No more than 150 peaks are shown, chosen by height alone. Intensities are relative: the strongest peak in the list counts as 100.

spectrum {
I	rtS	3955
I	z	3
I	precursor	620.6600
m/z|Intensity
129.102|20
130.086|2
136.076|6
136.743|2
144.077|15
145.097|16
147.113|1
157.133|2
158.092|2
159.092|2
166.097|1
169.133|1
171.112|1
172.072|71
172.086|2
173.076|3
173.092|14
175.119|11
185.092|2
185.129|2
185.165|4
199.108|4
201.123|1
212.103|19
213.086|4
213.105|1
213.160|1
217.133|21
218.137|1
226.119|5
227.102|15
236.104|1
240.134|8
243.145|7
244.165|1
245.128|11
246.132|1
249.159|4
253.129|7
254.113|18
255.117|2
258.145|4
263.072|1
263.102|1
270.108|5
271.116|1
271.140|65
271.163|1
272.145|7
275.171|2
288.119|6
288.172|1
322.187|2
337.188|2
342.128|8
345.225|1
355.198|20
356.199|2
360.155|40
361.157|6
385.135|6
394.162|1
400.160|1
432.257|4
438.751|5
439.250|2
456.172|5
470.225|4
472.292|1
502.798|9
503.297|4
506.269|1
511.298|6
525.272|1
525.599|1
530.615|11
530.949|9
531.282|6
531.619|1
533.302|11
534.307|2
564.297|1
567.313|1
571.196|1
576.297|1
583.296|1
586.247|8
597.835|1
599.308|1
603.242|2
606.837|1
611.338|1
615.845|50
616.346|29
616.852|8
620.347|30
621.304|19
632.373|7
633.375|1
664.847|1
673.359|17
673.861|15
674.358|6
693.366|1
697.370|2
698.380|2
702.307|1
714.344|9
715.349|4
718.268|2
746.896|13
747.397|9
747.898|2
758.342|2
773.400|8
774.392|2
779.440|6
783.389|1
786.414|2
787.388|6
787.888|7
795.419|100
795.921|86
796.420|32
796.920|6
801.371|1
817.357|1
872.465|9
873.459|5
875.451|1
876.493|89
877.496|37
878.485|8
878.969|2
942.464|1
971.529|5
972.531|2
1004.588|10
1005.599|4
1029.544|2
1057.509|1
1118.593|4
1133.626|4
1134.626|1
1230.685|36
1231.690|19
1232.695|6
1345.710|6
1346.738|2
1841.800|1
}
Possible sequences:
1. NGVPFDPEKPFVTSGIR: 99%
Elemental formula: C85H130N22O25 | Monoisotopic mass: 1858.9577 Da | Matched intensity: 78% | Bond coverage: 14 of 16 | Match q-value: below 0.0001
Ions assigned: a2 = 144.077 | y1-NH3 = 158.092 | internal-GI = 171.112 | b2 = 172.072 | b2 M+1 = 173.076 | y1 = 175.119 | internal-DP-CO = 185.092 | internal-PE-CO = 199.108 | internal-VT = 201.123 | internal-DP = 213.086 | internal-PF-CO = 217.133 | internal-PF-CO M+1 = 218.137 | internal-PE = 227.102 | internal-EK-H2O = 240.134 | a3 = 243.145 | internal-PF = 245.128 | internal-PF M+1 = 246.132 | b3-H2O = 253.129 | b3-NH3 = 254.113 | b3-NH3 M+1 = 255.117 | internal-EK = 258.145 | internal-FD = 263.102 | b3 = 271.140 | b3 M+1 = 272.145 | internal-PEK-H2O = 337.188 | internal-DPE = 342.128 | y3 = 345.225 | internal-PEK = 355.198 | internal-PEK M+1 = 356.199 | internal-PFD = 360.155 | internal-PFD M+1 = 361.157 | y4 = 432.257 | y8^2 = 438.751 | y8^2 M+1 = 439.250 | internal-DPEK = 470.225 | internal-KPFV = 472.292 | y9^2 = 502.798 | y9^2 M+1 = 503.297 | y14^3 = 530.615 | y14^3 M+1 = 530.949 | y14^3 M+2 = 531.282 | y14^3 M+3 = 531.619 | y5 = 533.302 | y5 M+1 = 534.307 | y10^2 = 567.313 | internal-PFDPE = 586.247 | y11-H2O^2 = 606.837 | y11^2 = 615.845 | y11^2 M+1 = 616.346 | y11^2 M+2 = 616.852 | y6 = 632.373 | y6 M+1 = 633.375 | y12-NH3^2 = 664.847 | y12^2 = 673.359 | y12^2 M+1 = 673.861 | y12^2 M+2 = 674.358 | internal-PFDPEK = 714.344 | internal-PFDPEK M+1 = 715.349 | y13^2 = 746.896 | y13^2 M+1 = 747.397 | y13^2 M+2 = 747.898 | y7 = 779.440 | y14-H2O^2 = 786.414 | y14^2 = 795.419 | y14^2 M+1 = 795.921 | y14^2 M+2 = 796.420 | y14^2 M+3 = 796.920 | y8 = 876.493 | y8 M+1 = 877.496 | y9 = 1004.588 | y9 M+1 = 1005.599 | y10 = 1133.626 | y10 M+1 = 1134.626 | y11 = 1230.685 | y11 M+1 = 1231.690 | y11 M+2 = 1232.695 | y12 = 1345.710

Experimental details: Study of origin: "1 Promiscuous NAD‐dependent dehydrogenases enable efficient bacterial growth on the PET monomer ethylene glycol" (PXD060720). Organism(s): Paracoccus denitrificans SD1. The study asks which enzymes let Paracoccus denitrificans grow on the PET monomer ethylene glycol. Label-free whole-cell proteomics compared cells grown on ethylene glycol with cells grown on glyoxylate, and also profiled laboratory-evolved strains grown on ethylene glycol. Experimental condition: material: cells. The proteins underwent trypsin digestion. Data were collected with HCD fragmentation on Orbitrap Exploris 480.